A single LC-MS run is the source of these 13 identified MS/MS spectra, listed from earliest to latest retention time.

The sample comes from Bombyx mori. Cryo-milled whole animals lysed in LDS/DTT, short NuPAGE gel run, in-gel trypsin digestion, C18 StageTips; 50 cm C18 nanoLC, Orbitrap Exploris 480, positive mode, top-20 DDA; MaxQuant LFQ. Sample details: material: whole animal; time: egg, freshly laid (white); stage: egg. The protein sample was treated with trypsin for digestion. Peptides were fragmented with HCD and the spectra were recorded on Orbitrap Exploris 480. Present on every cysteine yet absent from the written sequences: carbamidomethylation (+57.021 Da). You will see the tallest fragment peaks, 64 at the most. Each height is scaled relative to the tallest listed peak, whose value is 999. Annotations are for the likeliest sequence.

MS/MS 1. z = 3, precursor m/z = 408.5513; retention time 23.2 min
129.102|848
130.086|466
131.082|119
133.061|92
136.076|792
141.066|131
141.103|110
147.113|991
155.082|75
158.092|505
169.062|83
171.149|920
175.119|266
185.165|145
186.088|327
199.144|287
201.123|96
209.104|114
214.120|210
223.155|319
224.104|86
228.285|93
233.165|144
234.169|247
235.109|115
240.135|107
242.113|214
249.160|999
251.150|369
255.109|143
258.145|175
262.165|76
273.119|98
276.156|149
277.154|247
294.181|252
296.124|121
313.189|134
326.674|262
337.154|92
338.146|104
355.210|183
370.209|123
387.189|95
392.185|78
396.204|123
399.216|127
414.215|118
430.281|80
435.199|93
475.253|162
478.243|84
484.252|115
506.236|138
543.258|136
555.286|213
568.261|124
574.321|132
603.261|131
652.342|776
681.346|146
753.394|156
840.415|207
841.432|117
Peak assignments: 147.113 is y1 +K | 355.210 is y3 +HA | 484.252 is y4 +E | 555.286 is y5 +A | 652.342 is y6 +P | 326.674 is y6^2+ | 753.394 is y7 +T | 840.415 is y8 +S | 199.144 is b2 +VV | 313.189 is b3 +N | 129.102 is y1-H2O | 130.086 is y1-NH3 | 201.123 is y2-NH3 | 171.149 is a2 | 255.109 is internal-NAS-H2O | 273.119 is internal-NAS | 338.146 is internal-AEH | 435.199 is internal-PAEH | 506.236 is internal-PAEHA
Best candidate: VVNASTPAEHAK [high]
Modifications: none | Protein match: GMP synthase (glutamine-hydrolyzing) (A0A8R1WHW2) | Observed mass: 1222.632 Da

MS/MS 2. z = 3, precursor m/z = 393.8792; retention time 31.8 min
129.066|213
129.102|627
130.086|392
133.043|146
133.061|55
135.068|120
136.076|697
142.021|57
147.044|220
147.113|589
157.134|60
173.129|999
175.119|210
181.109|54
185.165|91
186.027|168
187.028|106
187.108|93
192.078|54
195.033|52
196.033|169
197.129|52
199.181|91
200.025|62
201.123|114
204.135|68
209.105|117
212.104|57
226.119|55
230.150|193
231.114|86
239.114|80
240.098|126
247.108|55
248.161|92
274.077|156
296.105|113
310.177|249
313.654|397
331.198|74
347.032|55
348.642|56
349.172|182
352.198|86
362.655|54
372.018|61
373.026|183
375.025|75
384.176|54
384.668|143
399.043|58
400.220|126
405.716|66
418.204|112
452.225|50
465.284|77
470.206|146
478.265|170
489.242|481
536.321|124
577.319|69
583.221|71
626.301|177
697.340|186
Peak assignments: 175.119 is y1 +R | 418.204 is y3 +NE | 489.242 is y4 +A | 626.301 is y5 +H | 313.654 is y5^2+ | 697.340 is y6 +A | 349.172 is y6^2+ | 405.716 is y7^2+ +L | 239.114 is b2-H2O | 240.098 is b2-NH3 | 352.198 is b3-H2O | 465.284 is b4-H2O | 536.321 is b5-H2O
Best candidate: QQLLAHANER [high]
Modifications: none | Protein match: K Homology domain-containing protein (A0A8R2QUL6) | Observed mass: 1178.616 Da

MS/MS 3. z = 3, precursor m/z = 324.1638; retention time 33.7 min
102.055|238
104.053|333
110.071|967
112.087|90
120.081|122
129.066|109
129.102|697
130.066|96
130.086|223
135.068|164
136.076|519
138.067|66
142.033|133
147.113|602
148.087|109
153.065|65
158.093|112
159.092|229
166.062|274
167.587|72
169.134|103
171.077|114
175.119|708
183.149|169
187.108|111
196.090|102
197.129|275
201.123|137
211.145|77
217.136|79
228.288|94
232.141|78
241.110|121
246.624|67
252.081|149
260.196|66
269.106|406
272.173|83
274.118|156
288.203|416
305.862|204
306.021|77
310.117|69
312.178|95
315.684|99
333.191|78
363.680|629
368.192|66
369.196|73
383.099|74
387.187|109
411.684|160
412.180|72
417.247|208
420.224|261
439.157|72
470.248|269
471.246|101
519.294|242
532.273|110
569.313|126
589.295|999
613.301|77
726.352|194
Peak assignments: 175.119 is y1 +R | 288.203 is y2 +L | 417.247 is y3 +E | 532.273 is y4 +D | 589.295 is y5 +G | 726.352 is y6 +H | 363.680 is y6^2+ | 158.093 is y1-NH3 | 217.136 is a2 | 310.117 is internal-HGD | 439.157 is internal-HGDE | 102.055 is immonium E | 104.053 is immonium M | 110.071 is immonium H | 112.087 is immonium R-NH3
Best candidate: LMHGDELR [high]
Modifications: none | Protein match: DNA helicase (101738312, A0A8R2AKE5) | Observed mass: 969.470 Da

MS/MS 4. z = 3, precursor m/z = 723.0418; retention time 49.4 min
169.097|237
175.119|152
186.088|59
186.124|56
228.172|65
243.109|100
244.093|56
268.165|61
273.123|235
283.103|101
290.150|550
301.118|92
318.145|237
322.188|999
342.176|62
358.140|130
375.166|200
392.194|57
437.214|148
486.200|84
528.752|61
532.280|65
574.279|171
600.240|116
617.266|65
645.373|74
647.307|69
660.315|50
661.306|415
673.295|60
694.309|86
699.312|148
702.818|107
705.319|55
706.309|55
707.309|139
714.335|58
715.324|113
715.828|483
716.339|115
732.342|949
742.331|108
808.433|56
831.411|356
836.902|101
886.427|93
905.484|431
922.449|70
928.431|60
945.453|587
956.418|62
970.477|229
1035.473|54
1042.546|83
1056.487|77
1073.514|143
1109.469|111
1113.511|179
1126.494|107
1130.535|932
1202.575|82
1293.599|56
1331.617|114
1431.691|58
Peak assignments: 175.119 is y1 +R | 532.280 is y4 +TQQ | 645.373 is y5 +L | 808.433 is y6 +Y | 905.484 is y7 +P | 1042.546 is y8 +H | 1202.575 is y9 +C | 1331.617 is y10 +E | 836.902 is y13^2+ +NQV | 886.427 is y14^2+ +V | 970.477 is y16^2+ +PA | 228.172 is b2 +VK
Best candidate: VKPAVNQVECHPYLTQQR [fairly high]
Modifications: only the fixed ones | Protein match: NADP-dependent oxidoreductase domain-containing protein (A0A8R2R3Z6) | Observed mass: 2166.104 Da

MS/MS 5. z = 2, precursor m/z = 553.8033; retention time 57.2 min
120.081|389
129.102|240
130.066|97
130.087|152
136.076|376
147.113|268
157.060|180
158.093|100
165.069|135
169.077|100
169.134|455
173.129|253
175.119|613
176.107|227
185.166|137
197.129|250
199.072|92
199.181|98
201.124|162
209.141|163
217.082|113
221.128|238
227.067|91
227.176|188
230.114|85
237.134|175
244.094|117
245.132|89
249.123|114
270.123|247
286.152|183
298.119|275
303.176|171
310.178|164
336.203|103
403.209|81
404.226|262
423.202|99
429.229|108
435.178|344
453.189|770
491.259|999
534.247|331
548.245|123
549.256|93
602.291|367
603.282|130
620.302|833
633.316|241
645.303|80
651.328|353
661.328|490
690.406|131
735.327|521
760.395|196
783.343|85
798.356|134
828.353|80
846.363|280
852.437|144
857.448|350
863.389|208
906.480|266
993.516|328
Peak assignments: 147.113 is y1 +K | 690.406 is y6 | 906.480 is y8 +SE | 993.516 is y9 +S | 201.124 is b2 +IS | 129.102 is y1-H2O | 130.087 is y1-NH3 | 173.129 is a2
Best candidate: ISSETSELLK [fairly high]
Modifications: none | Protein match: Diphosphomevalonate decarboxylase (MPPD_Bm, A5A7A2) | Observed mass: 1105.592 Da

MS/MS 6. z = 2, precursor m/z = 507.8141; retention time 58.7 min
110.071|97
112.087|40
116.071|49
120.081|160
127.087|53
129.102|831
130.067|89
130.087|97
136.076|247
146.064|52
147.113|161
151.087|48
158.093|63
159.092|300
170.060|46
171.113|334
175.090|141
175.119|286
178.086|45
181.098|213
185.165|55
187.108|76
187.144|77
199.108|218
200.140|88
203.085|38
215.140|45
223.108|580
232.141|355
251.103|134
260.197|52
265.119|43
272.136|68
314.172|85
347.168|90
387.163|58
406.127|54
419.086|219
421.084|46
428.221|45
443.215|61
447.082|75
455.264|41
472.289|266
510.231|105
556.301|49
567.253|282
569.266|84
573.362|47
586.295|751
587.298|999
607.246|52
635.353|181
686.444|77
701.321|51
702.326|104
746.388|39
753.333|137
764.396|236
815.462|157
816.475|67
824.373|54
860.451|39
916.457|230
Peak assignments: 147.113 is y1 +K | 260.197 is y2 +I | 573.362 is y5 +AEL | 686.444 is y6 +L | 200.140 is b2 +AK | 129.102 is y1-H2O | 130.087 is y1-NH3
Best candidate: AKELAELIK [fairly high]
Modifications: none | Protein match: PCI domain-containing protein (101735320, A0A8R2G7Z2) | Observed mass: 1013.614 Da

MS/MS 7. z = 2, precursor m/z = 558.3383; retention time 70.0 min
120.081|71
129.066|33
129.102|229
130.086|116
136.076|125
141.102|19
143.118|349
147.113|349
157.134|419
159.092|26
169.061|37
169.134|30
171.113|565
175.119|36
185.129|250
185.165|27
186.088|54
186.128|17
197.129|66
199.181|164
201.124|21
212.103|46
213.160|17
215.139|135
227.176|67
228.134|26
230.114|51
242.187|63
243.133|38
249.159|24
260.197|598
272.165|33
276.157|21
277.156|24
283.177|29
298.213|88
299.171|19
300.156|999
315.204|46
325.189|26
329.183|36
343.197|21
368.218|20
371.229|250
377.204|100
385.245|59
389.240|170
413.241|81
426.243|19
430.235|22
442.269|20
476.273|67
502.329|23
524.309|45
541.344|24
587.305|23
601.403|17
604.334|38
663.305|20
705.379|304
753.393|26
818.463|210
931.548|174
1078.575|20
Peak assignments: 147.113 is y1 +K | 276.157 is y2 +E | 377.204 is y3 +T | 476.273 is y4 +V | 604.334 is y5 +Q | 705.379 is y6 +T | 818.463 is y7 +I | 931.548 is y8 +I | 185.129 is b2 +AI | 298.213 is b3 +I | 129.102 is y1-H2O | 130.086 is y1-NH3 | 587.305 is y5-NH3 | 157.134 is a2 | 325.189 is internal-ITQ-H2O | 329.183 is internal-TQV | 343.197 is internal-ITQ | 442.269 is internal-ITQV
Best candidate: AIIITQVTEK [high]
Modifications: none | Protein match: Alanine--tRNA ligase, cytoplasmic (P21894) | Observed mass: 1114.662 Da

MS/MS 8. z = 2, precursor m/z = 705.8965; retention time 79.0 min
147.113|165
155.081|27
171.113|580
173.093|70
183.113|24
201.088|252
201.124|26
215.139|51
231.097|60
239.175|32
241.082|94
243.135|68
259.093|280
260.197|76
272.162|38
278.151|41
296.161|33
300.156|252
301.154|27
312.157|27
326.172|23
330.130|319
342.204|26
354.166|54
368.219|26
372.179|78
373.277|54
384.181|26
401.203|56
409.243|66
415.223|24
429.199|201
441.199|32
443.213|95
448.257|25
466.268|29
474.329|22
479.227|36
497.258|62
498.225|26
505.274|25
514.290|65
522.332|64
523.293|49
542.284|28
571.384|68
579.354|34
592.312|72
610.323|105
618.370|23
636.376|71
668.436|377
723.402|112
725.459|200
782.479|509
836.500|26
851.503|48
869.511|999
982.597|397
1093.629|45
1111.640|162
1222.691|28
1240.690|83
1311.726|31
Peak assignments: 147.113 is y1 +K | 260.197 is y2 +I | 373.277 is y3 +L | 474.329 is y4 +T | 571.384 is y5 +P | 668.436 is y6 +P | 725.459 is y7 +G | 782.479 is y8 +G | 869.511 is y9 +S | 982.597 is y10 +L | 1111.640 is y11 +E | 1240.690 is y12 +E | 1311.726 is y13 +A | 171.113 is b2 +VA | 300.156 is b3 +E | 429.199 is b4 +E | 542.284 is b5 +L | 851.503 is y9-H2O | 1093.629 is y11-H2O | 272.162 is a3 | 401.203 is a4 | 514.290 is a5 | 155.081 is internal-GP | 173.093 is internal-AE-CO | 183.113 is internal-LS-H2O | 201.088 is internal-AE | 201.124 is internal-LS | 215.139 is internal-TL | 231.097 is internal-EE-CO | 241.082 is internal-EE-H2O | 243.135 is internal-EL | 259.093 is internal-EE | 278.151 is internal-PPT-H2O | 296.161 is internal-PPT | 330.130 is internal-AEE | 354.166 is internal-EEL-H2O | 372.179 is internal-EEL | 409.243 is internal-PPTL | 443.213 is internal-AEEL | 522.332 is internal-PPTLI
Best candidate: VAEELSGGPPTLIK [high]
Modifications: none | Protein match: Adenylate cyclase (692922, Q2F5T9) | Observed mass: 1409.778 Da

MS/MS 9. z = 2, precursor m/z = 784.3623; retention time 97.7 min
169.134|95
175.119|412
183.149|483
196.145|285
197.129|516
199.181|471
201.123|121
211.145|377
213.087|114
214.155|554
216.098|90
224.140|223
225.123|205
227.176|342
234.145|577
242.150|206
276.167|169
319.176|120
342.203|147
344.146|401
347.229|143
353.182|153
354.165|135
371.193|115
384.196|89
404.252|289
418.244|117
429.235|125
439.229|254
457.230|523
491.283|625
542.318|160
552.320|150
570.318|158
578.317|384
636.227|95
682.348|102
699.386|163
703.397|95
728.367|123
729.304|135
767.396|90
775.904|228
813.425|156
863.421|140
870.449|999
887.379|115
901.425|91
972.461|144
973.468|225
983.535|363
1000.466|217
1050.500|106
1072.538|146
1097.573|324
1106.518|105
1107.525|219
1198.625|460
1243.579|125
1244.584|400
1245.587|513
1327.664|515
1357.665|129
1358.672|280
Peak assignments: 175.119 is y1 +R | 319.176 is y3 +SG | 418.244 is y4 +V | 703.397 is y6 +WV | 863.421 is y7 +C | 1106.518 is y9 +GW | 201.123 is b2 +LS
Best candidate: LSTCGWCWVVSGR [fairly high]
Modifications: only the fixed ones | Protein match: Nucleoporin Nup133/Nup155-like N-terminal domain-containing protein (A0A8R2R3M0) | Observed mass: 1566.710 Da
Apparently also in the isolation window: QLETNLGNFLYTR/2 at m/z 784.91, with 242.150 is b2 | 276.167 is y2 | 371.193 is b3 | 439.229 is y3 | 699.386 is y5 | 813.425 is y6 | 870.449 is y7 | 983.535 is y8 | 1097.573 is y9 | 1198.625 is y10 | 1327.664 is y11

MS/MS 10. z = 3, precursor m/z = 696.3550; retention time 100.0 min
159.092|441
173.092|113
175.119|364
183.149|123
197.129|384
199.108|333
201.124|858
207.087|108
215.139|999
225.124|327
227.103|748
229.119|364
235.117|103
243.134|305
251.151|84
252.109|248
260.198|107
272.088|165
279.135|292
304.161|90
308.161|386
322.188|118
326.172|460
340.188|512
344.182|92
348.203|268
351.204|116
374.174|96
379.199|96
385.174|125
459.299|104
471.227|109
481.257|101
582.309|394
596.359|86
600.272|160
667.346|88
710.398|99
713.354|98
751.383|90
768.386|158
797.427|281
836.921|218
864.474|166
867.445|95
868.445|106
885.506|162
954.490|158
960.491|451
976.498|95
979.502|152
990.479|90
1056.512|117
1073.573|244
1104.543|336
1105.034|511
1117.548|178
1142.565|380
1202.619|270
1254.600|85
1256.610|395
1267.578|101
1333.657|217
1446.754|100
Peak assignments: 260.198 is y2 +LK | 459.299 is y4 +AQ | 596.359 is y5 +H | 710.398 is y6 +N | 797.427 is y7 +S | 960.491 is y8 +Y | 1073.573 is y9 +L | 1202.619 is y10 +E | 1333.657 is y11 +M | 1446.754 is y12 +L | 836.921 is y14^2+ +PE | 979.502 is y17^2+ +LTA | 243.134 is b2 +EL | 344.182 is b3 +T | 225.124 is b2-H2O | 326.172 is b3-H2O | 215.139 is a2 | 340.188 is internal-PEL | 374.174 is internal-ELM | 471.227 is internal-PELM | 600.272 is internal-PELME | 713.354 is internal-PELMEL
Best candidate: ELTAPELMELYSNHAQLK [high]
Modifications: none | Protein match: Phenylalanine--tRNA ligase beta subunit (FRSB, E0D4V7) | Observed mass: 2086.043 Da

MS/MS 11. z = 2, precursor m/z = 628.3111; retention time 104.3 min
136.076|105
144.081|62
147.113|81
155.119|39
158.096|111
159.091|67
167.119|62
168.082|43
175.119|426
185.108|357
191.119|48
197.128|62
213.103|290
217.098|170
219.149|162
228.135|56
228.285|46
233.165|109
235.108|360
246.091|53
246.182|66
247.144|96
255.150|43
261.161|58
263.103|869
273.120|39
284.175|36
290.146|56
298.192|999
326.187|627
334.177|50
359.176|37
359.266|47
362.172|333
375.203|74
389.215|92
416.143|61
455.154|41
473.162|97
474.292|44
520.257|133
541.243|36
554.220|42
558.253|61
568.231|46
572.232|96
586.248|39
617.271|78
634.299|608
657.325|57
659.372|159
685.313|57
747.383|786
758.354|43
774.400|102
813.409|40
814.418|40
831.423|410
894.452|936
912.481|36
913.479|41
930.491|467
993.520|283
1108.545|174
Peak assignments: 175.119 is y1 +R | 290.146 is y2 +D | 389.215 is y3 +V | 520.257 is y4 +M | 634.299 is y5 +N | 747.383 is y6 +I | 894.452 is y7 +F | 993.520 is y8 +V | 1108.545 is y9 +D | 263.103 is b2 +FD | 362.172 is b3 +V | 273.120 is y2-NH3 | 617.271 is y5-NH3 | 235.108 is a2 | 334.177 is a3 | 219.149 is internal-VF-CO | 228.135 is internal-IN | 233.165 is internal-FI-CO | 246.091 is internal-NM | 247.144 is internal-VF | 261.161 is internal-FI | 359.176 is internal-INM | 375.203 is internal-FIN
Best candidate: FDVFINMVDR [high]
Modifications: none | Protein match: TROVE domain-containing protein (A0A8R1WIG7) | Observed mass: 1254.608 Da

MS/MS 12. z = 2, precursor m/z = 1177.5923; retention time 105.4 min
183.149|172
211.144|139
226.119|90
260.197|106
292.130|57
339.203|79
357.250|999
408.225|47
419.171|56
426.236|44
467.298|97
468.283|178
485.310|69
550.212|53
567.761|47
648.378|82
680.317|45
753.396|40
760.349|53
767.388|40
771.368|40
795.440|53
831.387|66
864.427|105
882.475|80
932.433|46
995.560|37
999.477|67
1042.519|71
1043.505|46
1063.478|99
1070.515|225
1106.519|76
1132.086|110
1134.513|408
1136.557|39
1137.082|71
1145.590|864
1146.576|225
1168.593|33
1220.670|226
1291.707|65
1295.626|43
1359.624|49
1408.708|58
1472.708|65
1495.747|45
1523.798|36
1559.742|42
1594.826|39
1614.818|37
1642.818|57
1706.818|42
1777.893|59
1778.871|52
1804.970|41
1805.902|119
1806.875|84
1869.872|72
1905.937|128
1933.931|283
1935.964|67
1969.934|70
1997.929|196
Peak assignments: 260.197 is y2 +LK | 357.250 is y3 +P | 485.310 is y4 +Q | 648.378 is y5 +Y | 795.440 is y6 +F | 882.475 is y7 +S | 995.560 is y8 +L | 1220.670 is y11 +PGA | 1291.707 is y12 +A | 1523.798 is y14 +TM | 1594.826 is y15 +A | 1804.970 is y17 +PI | 419.171 is b3 +M(+15.99)RD | 550.212 is b4 +M | 760.349 is b6 +PI | 831.387 is b7 +A | 932.433 is b8 +T | 1063.478 is b9 +M | 1134.513 is b10 +A | 567.761 is b10^2+ | 1359.624 is b13 +PGA | 680.317 is b13^2+ | 1472.708 is b14 +L | 1559.742 is b15 +S | 1706.818 is b16 +F | 1869.872 is b17 +Y | 1997.929 is b18 +Q | 999.477 is b18^2+ | 467.298 is y4-H2O | 468.283 is y4-NH3 | 753.396 is y14-H2O^2+ | 767.388 is b7-CH4SO | 1070.515 is b10-CH4SO | 1295.626 is b13-CH4SO | 1408.708 is b14-CH4SO | 1495.747 is b15-CH4SO | 771.368 is b15-H2O^2+ | 1642.818 is b16-CH4SO | 1933.931 is b18-CH4SO | 1106.519 is a10 | 1969.934 is a18 | 1145.590 is precursor-CH4SO^2+ | 1168.593 is precursor-H2O^2+ | 183.149 is internal-PI-CO | 211.144 is internal-PI | 226.119 is internal-QP | 292.130 is internal-YQ | 339.203 is internal-QPL | 426.236 is internal-PGALS
Best candidate: M(+15.99)RDMPIATMAPGALSFYQPLK [fairly high]; or MRDM(+15.99)PIATMAPGALSFYQPLK [very low]
The fragments leave the site open.
Modifications: oxidation on M1 | Observed mass: 2353.170 Da

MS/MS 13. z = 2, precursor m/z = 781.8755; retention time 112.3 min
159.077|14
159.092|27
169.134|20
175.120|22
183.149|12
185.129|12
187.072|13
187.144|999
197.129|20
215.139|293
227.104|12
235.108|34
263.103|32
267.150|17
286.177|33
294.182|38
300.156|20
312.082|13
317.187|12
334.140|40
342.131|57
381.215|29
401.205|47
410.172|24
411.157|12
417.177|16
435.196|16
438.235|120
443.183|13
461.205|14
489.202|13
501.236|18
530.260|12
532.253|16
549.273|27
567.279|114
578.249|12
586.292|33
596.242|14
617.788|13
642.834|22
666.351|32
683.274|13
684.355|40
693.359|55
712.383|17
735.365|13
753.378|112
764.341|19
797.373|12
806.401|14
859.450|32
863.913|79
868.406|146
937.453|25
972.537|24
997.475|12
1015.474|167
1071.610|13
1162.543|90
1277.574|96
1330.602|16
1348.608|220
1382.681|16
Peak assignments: 294.182 is y2 +FK | 381.215 is y3 +S | 438.235 is y4 +G | 567.279 is y5 +E | 666.351 is y6 +V | 753.378 is y7 +S | 868.406 is y8 +D | 1015.474 is y9 +F | 1162.543 is y10 +F | 1277.574 is y11 +D | 1348.608 is y12 +A | 215.139 is b2 +TI | 286.177 is b3 +A | 401.205 is b4 +D | 549.273 is y5-H2O | 735.365 is y7-H2O | 1330.602 is y12-H2O | 197.129 is b2-H2O | 530.260 is b5-H2O | 187.144 is a2 | 159.077 is internal-AD-CO | 185.129 is internal-IA | 187.072 is internal-AD | 235.108 is internal-SF | 263.103 is internal-DF | 300.156 is internal-IAD | 334.140 is internal-ADF | 410.172 is internal-DFF
Best candidate: TIADFFDSVEGSFK [high]
Modifications: none | Observed mass: 1561.736 Da